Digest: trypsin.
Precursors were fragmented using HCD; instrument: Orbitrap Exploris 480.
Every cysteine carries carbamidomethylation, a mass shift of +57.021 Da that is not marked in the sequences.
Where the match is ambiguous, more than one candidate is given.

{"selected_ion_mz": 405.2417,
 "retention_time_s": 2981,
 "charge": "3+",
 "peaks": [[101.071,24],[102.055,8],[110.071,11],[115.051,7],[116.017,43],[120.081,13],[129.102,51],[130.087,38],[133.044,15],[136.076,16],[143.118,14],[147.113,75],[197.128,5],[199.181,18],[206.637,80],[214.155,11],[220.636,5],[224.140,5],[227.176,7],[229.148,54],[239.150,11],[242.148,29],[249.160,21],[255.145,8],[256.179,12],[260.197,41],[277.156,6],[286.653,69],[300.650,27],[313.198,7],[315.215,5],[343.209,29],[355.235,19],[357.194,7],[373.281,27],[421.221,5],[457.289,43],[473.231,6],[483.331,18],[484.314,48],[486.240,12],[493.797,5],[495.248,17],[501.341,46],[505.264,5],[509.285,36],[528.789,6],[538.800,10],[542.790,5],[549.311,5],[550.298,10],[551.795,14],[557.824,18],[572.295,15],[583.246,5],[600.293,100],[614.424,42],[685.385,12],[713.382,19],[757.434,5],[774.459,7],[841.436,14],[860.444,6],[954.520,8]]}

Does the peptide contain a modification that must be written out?
No.

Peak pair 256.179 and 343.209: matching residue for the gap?
A residue mass of 87.032, that of serine (S), matches the observed gap of 87.030.

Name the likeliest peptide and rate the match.
VRSPCIQIIK
Match probability: 0.99

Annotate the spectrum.
- 101.071: Imm-Q
- 120.081: b2-NH3++
- 129.102: y1-H2O+
- 130.087: y1-NH3+
- 133.044: Imm-C(cam)
- 147.113: y1+
- 199.181: internal II-CO
- 214.155: internal IQ-CO
- 220.636: b4++
- 227.176: internal II
- 239.150: b2-NH3+
- 242.148: internal IQ
- 256.179: b2+
- 260.197: y2+
- 300.650: b5++
- 315.215: a3+
- 343.209: b3+
- 355.235: internal IQI
- 357.194: b6++
- 373.281: y3+
- 421.221: b7++
- 483.331: y4-H2O+
- 484.314: y4-NH3+
- 501.341: y4+
- 549.311: y9-NH3++
- 557.824: y9++
- 572.295: a5+
- 600.293: b5+
- 614.424: y5+
- 685.385: a6+
- 713.382: b6+
- 757.434: y6-NH3+
- 774.459: y6+
- 841.436: b7+
- 954.520: b8+

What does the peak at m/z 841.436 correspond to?
Assignment for m/z 841.436: b7+, i.e. the first 7 residues (VRSPCIQ), charge 1+.

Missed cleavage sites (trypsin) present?
1, after R2.